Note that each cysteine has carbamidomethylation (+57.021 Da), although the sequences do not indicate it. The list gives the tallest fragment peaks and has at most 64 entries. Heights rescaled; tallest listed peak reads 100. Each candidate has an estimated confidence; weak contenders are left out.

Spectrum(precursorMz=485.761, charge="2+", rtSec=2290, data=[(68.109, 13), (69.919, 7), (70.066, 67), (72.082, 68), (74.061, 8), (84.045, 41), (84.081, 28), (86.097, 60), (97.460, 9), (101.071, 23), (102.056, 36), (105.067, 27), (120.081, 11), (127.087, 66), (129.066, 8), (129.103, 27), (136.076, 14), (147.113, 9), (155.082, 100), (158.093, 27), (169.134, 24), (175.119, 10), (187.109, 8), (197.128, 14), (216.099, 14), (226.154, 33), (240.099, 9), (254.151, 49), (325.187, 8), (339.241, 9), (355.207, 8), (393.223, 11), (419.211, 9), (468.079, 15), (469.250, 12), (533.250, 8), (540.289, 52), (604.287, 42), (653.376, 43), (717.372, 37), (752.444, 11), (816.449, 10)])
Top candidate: GPVIANPM(ox)R (prob. 99%)
Mods: oxidation on M8 | Chemical formula: C41H71N13O12S | Matched intensity: 69% | Bond coverage: 6 of 8 | Species: Chlamydomonas reinhardtii
Peak labels: 155.082 b2 | 72.082 imm. V | 70.066 imm. P | 127.087 a2 | 86.097 imm. L/I | 540.289 y5-CH4SO | 254.151 b3 | 653.376 y6-CH4SO | 604.287 y5 | 717.372 y6 | 226.154 a3 | 158.093 y1-NH3 | 169.134 internal PV-CO | 197.128 internal PV | 469.250 y4-CH4SO | 752.444 y7-CH4SO | 175.119 y1 | 816.449 y7 | 419.211 y3 | 533.250 y4 | 355.207 y3-CH4SO

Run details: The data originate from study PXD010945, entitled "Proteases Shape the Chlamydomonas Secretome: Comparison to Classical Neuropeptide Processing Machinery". The sample material stems from Chlamydomonas reinhardtii. The sample: material: soluble secretome of mating gametes; extract: SDS-PAGE gel slice, tryptic digest. The protease here was trypsin. The mass spectrometer used for acquisition was Orbitrap Fusion.